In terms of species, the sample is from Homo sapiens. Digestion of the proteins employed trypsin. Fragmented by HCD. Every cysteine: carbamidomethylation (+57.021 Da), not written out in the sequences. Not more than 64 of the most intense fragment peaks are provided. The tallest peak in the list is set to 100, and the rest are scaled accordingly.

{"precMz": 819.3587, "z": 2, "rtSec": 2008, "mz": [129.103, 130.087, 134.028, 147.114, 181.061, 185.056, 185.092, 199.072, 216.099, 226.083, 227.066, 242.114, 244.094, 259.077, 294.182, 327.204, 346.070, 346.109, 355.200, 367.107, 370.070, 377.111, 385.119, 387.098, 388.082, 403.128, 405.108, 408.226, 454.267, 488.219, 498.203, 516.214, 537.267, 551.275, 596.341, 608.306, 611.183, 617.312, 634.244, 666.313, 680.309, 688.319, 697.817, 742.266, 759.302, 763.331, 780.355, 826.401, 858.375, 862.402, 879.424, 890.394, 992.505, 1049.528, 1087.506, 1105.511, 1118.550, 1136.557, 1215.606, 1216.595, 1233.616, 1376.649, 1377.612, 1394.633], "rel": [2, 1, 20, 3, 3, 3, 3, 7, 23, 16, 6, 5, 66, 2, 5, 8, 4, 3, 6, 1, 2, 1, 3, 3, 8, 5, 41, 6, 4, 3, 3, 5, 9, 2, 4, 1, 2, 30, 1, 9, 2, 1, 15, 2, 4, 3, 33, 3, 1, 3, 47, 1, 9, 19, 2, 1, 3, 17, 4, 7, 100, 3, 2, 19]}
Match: N[Deamidated]ECPSGIVNEENFK [0.99]
Modified residues: deamidation on N1 | Molecular formula: C68H104N18O27S | Error: -0.6 ppm | Matched intensity: 81% | Protein match: A-type potassium channel modulatory protein KCNIP2 (KCNIP2, Q9NS61) | Location: 116-129 | Organism: Homo sapiens
Explained peaks: 147.114 = y1 +K | 294.182 = y2 +F | 408.226 = y3 +N | 537.267 = y4 +E | 666.313 = y5 +E | 780.355 = y6 +N | 879.424 = y7 +V | 992.505 = y8 +I | 1049.528 = y9 +G | 1136.557 = y10 +S | 1233.616 = y11 +P | 617.312 = y11++ | 405.108 = b3 +N[Deamidated]EC | 759.302 = b7 | 858.375 = b8 +V | 129.103 = y1-H2O | 130.087 = y1-NH3 | 763.331 = y6-NH3 | 862.402 = y7-NH3 | 1118.550 = y10-H2O | 1215.606 = y11-H2O | 1216.595 = y11-NH3 | 608.306 = y11-H2O++ | 688.319 = y12-H2O++ | 227.066 = b2-H2O | 387.098 = b3-H2O | 388.082 = b3-NH3 | 742.266 = b7-NH3 | 377.111 = a3 | 185.092 = int. PS | 216.099 = int. NE-CO | 226.083 = int. NE-H2O | 242.114 = int. PSG | 244.094 = int. NE | 327.204 = int. IVN | 355.200 = int. PSGI | 454.267 = int. PSGIV